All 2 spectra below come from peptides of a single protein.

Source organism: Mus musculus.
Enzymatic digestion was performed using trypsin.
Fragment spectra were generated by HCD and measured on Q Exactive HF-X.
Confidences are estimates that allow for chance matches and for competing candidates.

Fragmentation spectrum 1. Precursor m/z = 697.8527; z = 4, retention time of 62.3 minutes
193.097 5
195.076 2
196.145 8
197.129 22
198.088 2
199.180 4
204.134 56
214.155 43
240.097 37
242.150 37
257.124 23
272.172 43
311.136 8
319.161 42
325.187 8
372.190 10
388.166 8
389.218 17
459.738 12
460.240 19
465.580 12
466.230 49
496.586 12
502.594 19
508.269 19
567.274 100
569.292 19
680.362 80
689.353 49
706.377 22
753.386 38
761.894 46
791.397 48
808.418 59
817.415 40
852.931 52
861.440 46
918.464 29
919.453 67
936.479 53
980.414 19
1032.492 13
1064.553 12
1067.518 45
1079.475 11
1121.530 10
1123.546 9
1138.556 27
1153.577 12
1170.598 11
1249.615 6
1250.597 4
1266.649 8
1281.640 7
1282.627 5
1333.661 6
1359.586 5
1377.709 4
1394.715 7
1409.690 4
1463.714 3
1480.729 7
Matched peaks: y2+ +GK = 204.134 | y3+ +D = 319.161 | y4+ +F = 466.230 | y5+ +T = 567.274 | y6+ +L = 680.362 | y7+ +Q = 808.418 | y8+ +Q = 936.479 | y9+ +M = 1067.518 | y10+ +A = 1138.556 | b2+ +QL = 242.150 | b3+ +F = 389.218 | b11+ = 1394.715 | b11+++ = 465.580 | b12++ +Q = 761.894 | b12+++ = 508.269 | b14++ +QA = 861.440 | y7-NH3+ = 791.397 | y8-H2O+ = 918.464 | y8-NH3+ = 919.453 | y8-H2O++ = 459.738 | y10-NH3+ = 1121.530 | b3-NH3+ = 372.190 | b11-NH3++ = 689.353 | b12-NH3++ = 753.386 | b13-NH3++ = 817.415 | b14-NH3++ = 852.931 | b19-NH3++ = 1153.577 | a2+ = 214.155 | QQ internal = 257.124 | MQQ internal = 388.166
Potential peptides:
1. QLFYKRPDFAQQQAMQQLTFDGK (0.99)

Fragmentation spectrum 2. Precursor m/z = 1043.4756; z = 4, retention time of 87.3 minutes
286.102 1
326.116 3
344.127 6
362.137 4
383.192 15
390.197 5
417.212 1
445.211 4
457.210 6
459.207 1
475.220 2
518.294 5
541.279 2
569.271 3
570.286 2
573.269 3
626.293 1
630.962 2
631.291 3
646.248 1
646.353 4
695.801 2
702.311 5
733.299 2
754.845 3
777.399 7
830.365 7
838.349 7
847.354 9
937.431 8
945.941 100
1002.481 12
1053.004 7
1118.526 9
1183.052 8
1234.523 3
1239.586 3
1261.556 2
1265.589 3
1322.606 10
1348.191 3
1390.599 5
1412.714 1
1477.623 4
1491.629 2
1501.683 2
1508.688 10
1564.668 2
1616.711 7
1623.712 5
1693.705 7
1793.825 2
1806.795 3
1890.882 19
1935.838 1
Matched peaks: y3+ +DQK = 390.197 | y4+ +K = 518.294 | y5+ +Q = 646.353 | y6+ +M = 777.399 | y10+ = 1265.589 | y11+ +G = 1322.606 | y12+ +W = 1508.688 | y12++ = 754.845 | y13+ +D = 1623.712 | y15+ +GL = 1793.825 | y16+ +P = 1890.882 | y16++ = 945.941 | y16+++ = 630.962 | y17++ +I = 1002.481 | y18++ +T = 1053.004 | y19++ +M = 1118.526 | y20++ +E = 1183.052 | y21++ +I = 1239.586 | b4+ = 445.211 | b5+ +Q = 573.269 | b6+ +E = 702.311 | b7+ +Q = 830.365 | b11+ = 1261.556 | b11++ = 631.291 | b12+ +E = 1390.599 | b12++ = 695.801 | b13+ +S = 1477.623 | b14+ +S = 1564.668 | b15+ +E = 1693.705 | b15++ = 847.354 | b16+ +I = 1806.795 | b17+ +E = 1935.838 | y16-NH3++ = 937.431 | b15-H2O++ = 838.349 | EMT-H2O internal = 344.127 | EMT internal = 362.137 | PGLD internal = 383.192 | SEIE internal = 459.207 | IEMT internal = 475.220 | PGLDW internal = 569.271 | PGLDWG internal = 626.293
Potential peptides:
1. LAMEQEQMGKDESSEIEMTIPGLDWGMEEVMQKDQK (0.99)

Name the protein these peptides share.
pre-mRNA 3' end processing protein WDR33 (Wdr33, Q8K4P0).

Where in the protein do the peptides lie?
QLFYKRPDFAQQQAMQQLTFDGK (24-46), LAMEQEQMGKDESSEIEMTIPGLDWGMEEVMQKDQK (452-487).

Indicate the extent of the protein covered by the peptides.
Of the 1330 residues in the protein, the peptides cover 59, or 4%.